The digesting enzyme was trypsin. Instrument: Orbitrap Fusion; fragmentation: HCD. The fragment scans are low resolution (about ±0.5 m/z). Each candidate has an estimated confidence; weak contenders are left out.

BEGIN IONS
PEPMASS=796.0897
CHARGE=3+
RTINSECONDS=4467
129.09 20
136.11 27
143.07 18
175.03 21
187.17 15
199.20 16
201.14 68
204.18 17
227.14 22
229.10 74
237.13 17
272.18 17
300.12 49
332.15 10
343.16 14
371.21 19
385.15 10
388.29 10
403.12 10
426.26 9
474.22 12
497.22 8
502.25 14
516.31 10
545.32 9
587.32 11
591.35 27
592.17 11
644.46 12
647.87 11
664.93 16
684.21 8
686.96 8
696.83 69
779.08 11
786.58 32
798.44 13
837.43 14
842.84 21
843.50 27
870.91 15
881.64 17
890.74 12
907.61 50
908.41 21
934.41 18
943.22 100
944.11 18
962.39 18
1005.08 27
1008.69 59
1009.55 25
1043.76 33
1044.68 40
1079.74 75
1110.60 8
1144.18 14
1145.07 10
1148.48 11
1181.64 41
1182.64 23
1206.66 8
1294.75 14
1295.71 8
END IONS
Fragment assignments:
  943.22 y17^2
  1079.74 y20^2
  229.10 b2
  696.83 y19^3
  201.14 a2
  1008.69 y18^2
  907.61 y16^2
  300.12 b3
  1181.64 y11
  1043.76 y19^2
  786.58 y14^2
  136.11 imm Y
  591.35 y11^2
  1182.64 y11 13C
  842.84 y15^2
  129.09 y1-H2O
  371.21 b4
  204.18 y2
  272.18 a3
  187.17 y2-NH3
  1294.75 y12
  1144.18 y21^2
  502.25 b5
  474.22 a5
  644.46 y6
  647.87 y12^2
  388.29 y4
  516.31 y5
  1295.71 y12 13C
  684.21 b7-H2O
Candidate: VEAAMAELNYIPNRVAQQLAGK, probability 0.99
Bond coverage: 14 of 21
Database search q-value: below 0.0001
Precursor neutral mass: 2385.247 Da
Residues the ladder does not order: N9-Y10, P12-A16, L19-A20, G21-K22